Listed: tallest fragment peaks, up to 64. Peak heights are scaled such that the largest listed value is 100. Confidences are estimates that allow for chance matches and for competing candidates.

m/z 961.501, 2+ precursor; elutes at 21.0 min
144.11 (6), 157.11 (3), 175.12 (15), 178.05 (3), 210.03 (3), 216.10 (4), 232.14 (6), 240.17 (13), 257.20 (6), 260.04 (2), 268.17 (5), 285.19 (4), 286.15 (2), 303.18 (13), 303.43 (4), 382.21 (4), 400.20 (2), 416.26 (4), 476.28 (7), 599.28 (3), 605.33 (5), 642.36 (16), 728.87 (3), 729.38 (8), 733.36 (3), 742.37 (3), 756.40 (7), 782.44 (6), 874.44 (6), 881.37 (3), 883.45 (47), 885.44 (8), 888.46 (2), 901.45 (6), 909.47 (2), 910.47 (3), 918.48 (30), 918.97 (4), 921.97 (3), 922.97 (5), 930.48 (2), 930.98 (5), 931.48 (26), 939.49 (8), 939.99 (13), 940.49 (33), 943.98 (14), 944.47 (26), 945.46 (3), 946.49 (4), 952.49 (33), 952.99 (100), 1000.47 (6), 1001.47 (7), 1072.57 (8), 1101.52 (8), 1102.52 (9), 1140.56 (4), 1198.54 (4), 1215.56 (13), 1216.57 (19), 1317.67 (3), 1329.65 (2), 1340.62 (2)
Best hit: RLFVHESRYEELTSR (confidence 90%)
Mods: none
Formula: C84H132N26O26
Monoisotopic mass: 1920.9806 Da
Source protein: aldehyde dehydrogenase (NAD(+)) (NITINOP_2690, A0A0S4KWV5)
Species: Candidatus Nitrospira
Measured neutral mass: 1920.987 Da
Stretches of unproven order: L2-E6, S7-E10, L12-S14
Fragment assignments: 157.11 [y1-H2O], 175.12 [y1], 476.28 [y4], 605.33 [y5], 782.44 [b6], 874.44 [b14(2+)], 883.45 [y14(2+)], 952.49 [parent-H2O(2+)], 952.99 [parent-NH3(2+)], 1140.56 [y9], 1317.67 [b10]

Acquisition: The sample was taken from Candidatus Nitrospira inopinata. Proteins were cut into peptides with trypsin. Acquisition details: instrument Q Exactive HF, fragmentation HCD.